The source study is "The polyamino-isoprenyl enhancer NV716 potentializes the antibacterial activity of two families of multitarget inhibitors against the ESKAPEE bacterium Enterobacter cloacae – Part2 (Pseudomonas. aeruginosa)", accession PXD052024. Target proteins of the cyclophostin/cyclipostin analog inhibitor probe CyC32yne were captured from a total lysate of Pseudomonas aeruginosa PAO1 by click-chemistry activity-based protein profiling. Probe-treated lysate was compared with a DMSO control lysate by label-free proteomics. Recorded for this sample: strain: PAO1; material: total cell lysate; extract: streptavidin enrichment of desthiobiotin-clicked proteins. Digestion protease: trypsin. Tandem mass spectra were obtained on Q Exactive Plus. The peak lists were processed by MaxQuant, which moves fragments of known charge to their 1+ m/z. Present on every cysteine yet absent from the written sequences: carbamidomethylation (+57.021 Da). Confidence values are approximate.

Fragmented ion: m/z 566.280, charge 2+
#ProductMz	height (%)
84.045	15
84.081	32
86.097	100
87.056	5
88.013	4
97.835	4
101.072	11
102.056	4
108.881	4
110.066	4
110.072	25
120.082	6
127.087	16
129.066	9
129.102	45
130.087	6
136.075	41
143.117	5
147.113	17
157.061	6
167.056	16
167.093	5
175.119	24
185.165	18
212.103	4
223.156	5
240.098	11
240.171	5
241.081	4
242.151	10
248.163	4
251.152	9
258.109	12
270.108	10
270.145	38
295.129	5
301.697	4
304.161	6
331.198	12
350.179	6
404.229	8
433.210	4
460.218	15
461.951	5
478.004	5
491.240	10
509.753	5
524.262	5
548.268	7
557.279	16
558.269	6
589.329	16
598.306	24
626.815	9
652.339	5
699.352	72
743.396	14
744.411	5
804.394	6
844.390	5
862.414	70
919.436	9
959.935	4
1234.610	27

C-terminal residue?
R = arginine.

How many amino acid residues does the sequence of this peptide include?
It has 9 residues.

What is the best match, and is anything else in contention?
(+27.99)-QLYTGHTQR, probable, 90%

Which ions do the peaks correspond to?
{"84.045": "imm Q-NH3", "86.097": "imm L/I", "101.072": "imm Q", "110.072": "imm H", "129.066": "a1+", "136.075": "imm Y", "157.061": "b1+", "175.119": "y1+", "242.151": "a2+", "270.145": "b2+", "350.179": "y6++", "404.229": "y3+", "433.210": "b3+", "524.262": "y4-NH3+", "557.279": "prec-H2O++", "598.306": "y5+", "699.352": "y6+", "844.390": "y7-H2O+", "862.414": "y7+"}

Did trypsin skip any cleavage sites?
Missed sites: 0.